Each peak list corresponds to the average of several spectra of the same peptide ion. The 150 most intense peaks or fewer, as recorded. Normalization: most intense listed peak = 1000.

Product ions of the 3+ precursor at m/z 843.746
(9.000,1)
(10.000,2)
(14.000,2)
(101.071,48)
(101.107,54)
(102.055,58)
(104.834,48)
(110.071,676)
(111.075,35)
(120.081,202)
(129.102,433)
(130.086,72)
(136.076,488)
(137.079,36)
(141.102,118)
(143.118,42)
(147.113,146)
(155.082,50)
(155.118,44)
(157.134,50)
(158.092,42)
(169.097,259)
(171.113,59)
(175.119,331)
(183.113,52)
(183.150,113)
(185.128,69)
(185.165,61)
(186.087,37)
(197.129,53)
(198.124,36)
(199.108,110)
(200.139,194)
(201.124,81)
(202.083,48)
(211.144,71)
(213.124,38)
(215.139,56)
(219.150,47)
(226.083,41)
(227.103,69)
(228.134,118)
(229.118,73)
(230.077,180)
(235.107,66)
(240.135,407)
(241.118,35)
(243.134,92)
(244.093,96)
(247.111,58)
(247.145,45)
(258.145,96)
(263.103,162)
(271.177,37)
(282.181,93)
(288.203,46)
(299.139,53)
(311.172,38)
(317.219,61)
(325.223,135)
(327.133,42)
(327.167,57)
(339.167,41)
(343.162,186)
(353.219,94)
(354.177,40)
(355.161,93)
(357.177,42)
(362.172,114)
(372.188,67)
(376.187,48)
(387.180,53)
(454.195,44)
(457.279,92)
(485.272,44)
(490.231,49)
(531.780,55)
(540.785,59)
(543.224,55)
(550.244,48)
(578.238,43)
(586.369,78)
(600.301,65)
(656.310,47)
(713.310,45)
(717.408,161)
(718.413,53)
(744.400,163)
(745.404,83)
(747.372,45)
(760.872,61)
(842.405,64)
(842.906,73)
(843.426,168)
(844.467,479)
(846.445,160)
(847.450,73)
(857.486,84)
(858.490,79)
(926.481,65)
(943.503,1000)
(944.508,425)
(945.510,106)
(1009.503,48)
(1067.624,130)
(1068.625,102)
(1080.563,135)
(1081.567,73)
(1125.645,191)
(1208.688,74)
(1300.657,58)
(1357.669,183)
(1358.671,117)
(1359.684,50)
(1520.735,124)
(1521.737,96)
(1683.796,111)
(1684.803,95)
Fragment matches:
175.12,y1 +R
288.20,y2 +L
586.37,y5 +GQI
717.41,y6 +M
943.50,y8 +PE
1080.56,y9 +H
540.79,y9++
1300.66,y11 +GY
1357.67,y12 +G
1520.74,y13 +Y
760.87,y13++
258.15,b2 +KE
372.19,b3 +N
485.27,b4 +I
600.30,b5 +D
747.37,b6 +F
1009.50,b8 +VY
1683.80,b14
158.09,y1-NH3
271.18,y2-NH3
926.48,y8-NH3
531.78,y9-H2O++
240.14,b2-H2O
241.12,b2-NH3
354.18,b3-H2O
355.16,b3-NH3
101.11,a1
457.28,a4
186.09,int. GQ
199.11,int. PE-CO
200.14,int. NI-CO
201.12,int. ID-CO
219.15,int. FV-CO
226.08,int. EN-H2O
227.10,int. PE
228.13,int. NI
229.12,int. ID
235.11,int. DF-CO
244.09,int. EN
247.15,int. FV
263.10,int. DF
299.14,int. YY-CO
327.13,int. YY
339.17,int. ENI-H2O
343.16,int. NID
357.18,int. ENI
362.17,int. DFV
376.19,int. IDF
490.23,int. NIDF
543.22,int. PEMGQ
656.31,int. PEMGQI
101.07,Q immonium
102.06,E immonium
110.07,H immonium
120.08,F immonium
136.08,Y immonium
111.08,H immonium isotope
137.08,Y immonium isotope
718.41,y6 isotope
944.51,y8 isotope
945.51,y8 2nd isotope
1081.57,y9 isotope
1358.67,y12 isotope
1359.68,y12 2nd isotope
1521.74,y13 isotope
1684.80,b14 isotope
Likeliest peptide: KENIDFVYYGGYHPEMGQILR (prob. 99%)
PTMs: none; Formula: C116H169N29O33S; Monoisotopic mass: 2528.2158 Da; Intensity explained: 62%; From protein: Leu/Ile/Val-binding protein (livJ, P0AD96); Location: 214-234; Organism: Escherichia coli; Order not shown by the fragments: K1-E2, V7-Y8, G11-Y12, G17-I19

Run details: The sample analysed here came from Escherichia coli. Fragmentation was carried out by HCD.